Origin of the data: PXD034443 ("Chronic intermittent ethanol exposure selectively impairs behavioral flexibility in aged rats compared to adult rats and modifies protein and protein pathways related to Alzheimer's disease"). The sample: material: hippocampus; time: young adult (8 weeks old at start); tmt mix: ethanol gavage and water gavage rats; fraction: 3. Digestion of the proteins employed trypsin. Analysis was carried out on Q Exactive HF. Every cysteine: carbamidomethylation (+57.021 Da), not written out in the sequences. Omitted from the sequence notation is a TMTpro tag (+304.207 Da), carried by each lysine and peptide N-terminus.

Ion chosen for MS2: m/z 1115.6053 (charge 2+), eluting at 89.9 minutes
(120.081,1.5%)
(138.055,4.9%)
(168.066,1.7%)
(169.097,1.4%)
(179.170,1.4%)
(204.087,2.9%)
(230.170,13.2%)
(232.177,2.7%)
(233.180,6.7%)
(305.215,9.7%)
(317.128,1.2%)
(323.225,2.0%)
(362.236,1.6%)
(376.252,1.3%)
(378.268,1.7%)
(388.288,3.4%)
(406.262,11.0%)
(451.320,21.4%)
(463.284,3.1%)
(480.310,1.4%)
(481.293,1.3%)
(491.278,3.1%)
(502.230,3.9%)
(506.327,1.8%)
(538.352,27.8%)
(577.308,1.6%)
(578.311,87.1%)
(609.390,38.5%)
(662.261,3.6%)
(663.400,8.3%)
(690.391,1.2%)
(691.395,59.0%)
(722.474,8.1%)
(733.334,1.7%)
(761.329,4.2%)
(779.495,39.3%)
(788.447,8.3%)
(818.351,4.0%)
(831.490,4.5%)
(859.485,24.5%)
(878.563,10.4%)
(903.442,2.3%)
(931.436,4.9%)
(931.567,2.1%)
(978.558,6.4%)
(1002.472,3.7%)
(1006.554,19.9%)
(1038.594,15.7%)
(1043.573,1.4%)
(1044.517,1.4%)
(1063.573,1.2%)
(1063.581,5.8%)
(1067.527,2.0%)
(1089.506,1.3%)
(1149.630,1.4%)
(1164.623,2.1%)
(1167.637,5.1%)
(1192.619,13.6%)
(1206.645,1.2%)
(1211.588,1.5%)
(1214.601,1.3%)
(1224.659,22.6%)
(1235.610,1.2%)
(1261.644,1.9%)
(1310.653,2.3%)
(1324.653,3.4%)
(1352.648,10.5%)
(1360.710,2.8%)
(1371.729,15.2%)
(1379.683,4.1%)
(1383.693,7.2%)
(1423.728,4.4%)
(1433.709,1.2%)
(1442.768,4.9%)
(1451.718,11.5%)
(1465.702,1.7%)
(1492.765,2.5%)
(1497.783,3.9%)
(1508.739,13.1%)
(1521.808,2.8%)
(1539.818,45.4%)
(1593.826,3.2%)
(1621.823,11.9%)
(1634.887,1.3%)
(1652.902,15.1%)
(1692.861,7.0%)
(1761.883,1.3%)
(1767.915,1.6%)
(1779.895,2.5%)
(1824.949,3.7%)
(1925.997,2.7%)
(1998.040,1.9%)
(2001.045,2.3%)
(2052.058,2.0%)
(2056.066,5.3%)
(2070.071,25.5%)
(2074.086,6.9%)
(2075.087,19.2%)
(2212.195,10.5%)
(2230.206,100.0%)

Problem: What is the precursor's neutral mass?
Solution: Mass (neutral) 2229.196 Da, computed as (m/z − 1.00728) × 2.

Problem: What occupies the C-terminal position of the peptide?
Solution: K (lysine).

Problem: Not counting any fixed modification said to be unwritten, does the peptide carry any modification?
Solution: None to report.

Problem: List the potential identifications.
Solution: TGDLPAFGECVGIASK (confidence 99%)

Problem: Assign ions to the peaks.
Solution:
* 2230.206 = prec
* 578.311 = b3
* 691.395 = b4
* 1539.818 = y12
* 779.495 = y5
* 609.390 = y3
* 538.352 = y2
* 859.485 = b6
* 1224.659 = y9
* 451.320 = y1
* 1006.554 = b7
* 1038.594 = y7
* 1371.729 = y10
* 1652.902 = y13
* 1192.619 = b9
* 1508.739 = b12
* 1621.823 = b13
* 1451.718 = b11
* 406.262 = b1
* 1352.648 = b10
* 878.563 = y6
* 305.215 = tag ion
* 663.400 = a4
* 788.447 = b5
* 722.474 = y4
* 1692.861 = b14
* 978.558 = a7
* 1167.637 = y8
* 1442.768 = y11
* 831.490 = a6
* 1423.728 = a11
* 502.230 = int PAFGE
* 1824.949 = y15
* 662.261 = int PAFGEC
* 1324.653 = a10
* 1593.826 = a13
* 463.284 = b2
* 1521.808 = y12-H2O
* 1779.895 = b15
* 1164.623 = a9
* 378.268 = a1
* 1767.915 = y14
* 120.081 = Imm-F
* 169.097 = int PA
* 1149.630 = y8-H2O
* 1761.883 = b15-H2O
* 1634.887 = y13-H2O
* 317.128 = int CVG
* 1063.573 = b8
* 1433.709 = b11-H2O
* 1206.645 = y9-H2O

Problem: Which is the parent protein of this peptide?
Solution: Talin 2 (Tln2, D3ZA84), residues 1420 to 1435 (other genes whose proteins hold it: 1).

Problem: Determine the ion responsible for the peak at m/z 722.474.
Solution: The peak at m/z 722.474 is the ion y4, which here means the last 4 residues (IASK), charge 1+.

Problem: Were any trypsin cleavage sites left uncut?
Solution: It has none.